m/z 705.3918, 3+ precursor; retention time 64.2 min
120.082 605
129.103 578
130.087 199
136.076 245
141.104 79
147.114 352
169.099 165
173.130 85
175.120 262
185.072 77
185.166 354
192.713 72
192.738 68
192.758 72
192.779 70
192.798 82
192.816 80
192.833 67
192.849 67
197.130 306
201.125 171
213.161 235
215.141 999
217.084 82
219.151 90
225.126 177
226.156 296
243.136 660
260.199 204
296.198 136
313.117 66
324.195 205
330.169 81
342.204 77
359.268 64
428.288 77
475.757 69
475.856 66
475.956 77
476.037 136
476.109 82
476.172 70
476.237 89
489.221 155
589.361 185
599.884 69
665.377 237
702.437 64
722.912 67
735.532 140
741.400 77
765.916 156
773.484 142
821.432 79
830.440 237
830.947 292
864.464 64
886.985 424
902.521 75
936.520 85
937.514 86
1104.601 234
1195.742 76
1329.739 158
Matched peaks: y(1) at 147.114, y(2) at 260.199, y(3) at 359.268, y(5) at 589.361, y(6) at 702.437, y(7) at 773.484, y(8) at 902.521, y(9) at 1104.601, y(11) at 1329.739, y(11)^2 at 665.377, y(13)^2 at 765.916, y(14)^2 at 830.440, y(15)^2 at 886.985, y(16)^2 at 936.520, b(2) at 243.136, b(3) at 342.204, y(1)-H2O at 129.103, y(1)-NH3 at 130.087, y(14)-H2O^2 at 821.432, b(2)-H2O at 225.126, b(3)-H2O at 324.195, a(2) at 215.141, internal LV-CO at 185.166, internal LV at 213.161, internal ES at 217.084, internal PK at 226.156, internal LES at 330.169, internal PKW(+15.99)EAL at 741.400, y(14)^2 isotope at 830.947
Interpretation: ELVLESNPKW(+15.99)EALTEVLK
Confidence: good
Calculated monoisotopic mass: 2113.1307 Da
Explained intensity: 63%
Bonds covered: 13 of 17
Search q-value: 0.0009
From protein: DNA repair endonuclease XPF (ERCC4, Q92889)
Precursor neutral mass: 2113.154 Da
Residues the ladder does not order: E1-L2, S6-N7, P8-K9, T14-E15

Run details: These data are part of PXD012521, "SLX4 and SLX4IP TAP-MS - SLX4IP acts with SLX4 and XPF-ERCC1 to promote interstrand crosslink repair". Sample origin: Homo sapiens. For digestion, trypsin was used. The fragmentation method was HCD, and the measurements were made on Q Exactive.